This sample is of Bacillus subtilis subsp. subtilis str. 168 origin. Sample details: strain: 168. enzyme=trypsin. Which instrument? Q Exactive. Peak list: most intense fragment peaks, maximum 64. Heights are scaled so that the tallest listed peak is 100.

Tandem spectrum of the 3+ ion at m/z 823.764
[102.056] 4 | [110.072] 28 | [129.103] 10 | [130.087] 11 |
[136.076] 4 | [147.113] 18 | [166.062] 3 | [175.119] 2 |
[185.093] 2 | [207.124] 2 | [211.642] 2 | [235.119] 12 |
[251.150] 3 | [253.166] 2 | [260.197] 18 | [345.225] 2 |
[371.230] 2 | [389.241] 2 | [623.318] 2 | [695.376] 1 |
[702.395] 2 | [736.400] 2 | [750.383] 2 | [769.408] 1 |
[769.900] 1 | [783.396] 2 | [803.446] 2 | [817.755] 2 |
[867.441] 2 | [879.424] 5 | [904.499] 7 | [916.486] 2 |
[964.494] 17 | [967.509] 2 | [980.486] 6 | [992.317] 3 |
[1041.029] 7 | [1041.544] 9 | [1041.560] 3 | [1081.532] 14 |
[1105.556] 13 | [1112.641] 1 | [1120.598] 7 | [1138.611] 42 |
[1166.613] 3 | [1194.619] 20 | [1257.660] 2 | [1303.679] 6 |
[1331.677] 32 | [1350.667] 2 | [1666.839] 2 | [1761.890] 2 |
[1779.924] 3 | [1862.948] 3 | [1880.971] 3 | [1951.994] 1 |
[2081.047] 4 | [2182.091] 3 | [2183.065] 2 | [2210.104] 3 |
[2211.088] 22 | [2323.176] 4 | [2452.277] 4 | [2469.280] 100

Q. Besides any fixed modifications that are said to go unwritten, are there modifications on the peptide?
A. Negative.

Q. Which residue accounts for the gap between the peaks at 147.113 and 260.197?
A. Subtraction gives 113.084, which matches the residue mass of leucine or isoleucine (L/I) (113.084).

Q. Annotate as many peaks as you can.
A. y1 at 147.113; y2 at 260.197; y3 at 389.241; y7 at 803.446; y8 at 904.499; y9 at 1041.560; y10 at 1138.611; b6 at 702.395; b9 at 1081.532; b10 at 1194.619; b11 at 1331.677; b13^2 at 783.396; b14 at 1666.839; b15 at 1779.924; b16 at 1880.971; b17 at 1951.994; b18 at 2081.047; b18^2 at 1041.029; b19 at 2210.104; b19^2 at 1105.556; b20 at 2323.176; y1-H2O at 129.103; y1-NH3 at 130.087; y3-H2O at 371.230; y10-H2O at 1120.598; y11-H2O at 1257.660; y19-H2O at 2182.091; y19-NH3 at 2183.065; b2-NH3 at 253.166; b16-H2O at 1862.948; b17-H2O^2 at 967.509; a11 at 1303.679; parent-H2O^3 at 817.755; parent at 2469.280; internal-HP-CO at 207.124; internal-HP at 235.119; internal-LH at 251.150; Imm-E at 102.056; Imm-H at 110.072; Imm-Y at 136.076

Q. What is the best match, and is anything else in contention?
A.
#1 IREFGVYSELHPHTLTAEEIK, 0.99

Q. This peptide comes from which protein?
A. GMP synthase [glutamine-hydrolyzing] (guaA, P29727), residues 26 to 46.

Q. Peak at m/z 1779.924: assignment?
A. m/z 1779.924 is labelled b15, which refers to the first 15 residues (IREFGVYSELHPHTL), charge 1+.

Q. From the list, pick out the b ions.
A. b6, b9, b10, b11, b13, b14, b15, b16, b17, b18, b19 and b20.

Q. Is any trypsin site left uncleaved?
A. The missed-cleavage count is 1, with no cut after R2.